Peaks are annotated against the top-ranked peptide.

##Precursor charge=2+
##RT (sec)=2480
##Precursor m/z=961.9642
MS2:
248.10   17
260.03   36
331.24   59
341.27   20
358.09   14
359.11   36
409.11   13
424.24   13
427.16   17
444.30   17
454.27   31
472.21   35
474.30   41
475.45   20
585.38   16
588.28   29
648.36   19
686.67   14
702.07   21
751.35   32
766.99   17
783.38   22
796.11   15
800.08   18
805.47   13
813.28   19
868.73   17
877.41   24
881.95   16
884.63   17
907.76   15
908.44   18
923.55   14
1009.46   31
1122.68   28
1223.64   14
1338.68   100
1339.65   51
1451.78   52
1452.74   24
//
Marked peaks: 248.10 -> y2, 260.03 -> b3, 331.24 -> a4, 341.27 -> b4-H2O, 359.11 -> b4, 444.30 -> a5, 454.27 -> b5-H2O, 472.21 -> b5, 474.30 -> y4, 585.38 -> b6, 588.28 -> y5, 751.35 -> y6, 783.38 -> b8-H2O, 1009.46 -> y8, 1122.68 -> y9, 1223.64 -> y10, 1338.68 -> y11, 1339.65 -> y11 isotope, 1451.78 -> y12, 1452.74 -> y12 isotope
Leading candidate: SDGVLLDTIEEYNPETK (99%)
Mods: none
Monoisotopic mass: 1921.9157 Da
Share of listed intensity explained: 67%
Bonds covered: 11 of 16
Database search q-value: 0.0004
Source protein: Kelch repeat-containing protein (Ccel_1097, B8HZV6)
Residues: 1305-1321
Order not shown by the fragments: S1-G3, P14-E15, T16-K17

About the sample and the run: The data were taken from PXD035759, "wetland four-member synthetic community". Experimental condition: organism: Ruminiclostridium cellulolyticum + Desulfovibrio vulgaris + Methanospirillum hungatei + Methanosaeta concilii; strain: H10 + Hildenborough + JF-1 + GP6; material: cells (quad-culture cell pellet); medium: modified VM medium with 10 g/L cellulose. Cleavage enzyme: trypsin. Which instrument and fragmentation? LTQ Orbitrap Elite and HCD. Expect fragment mass errors of up to 0.5 m/z.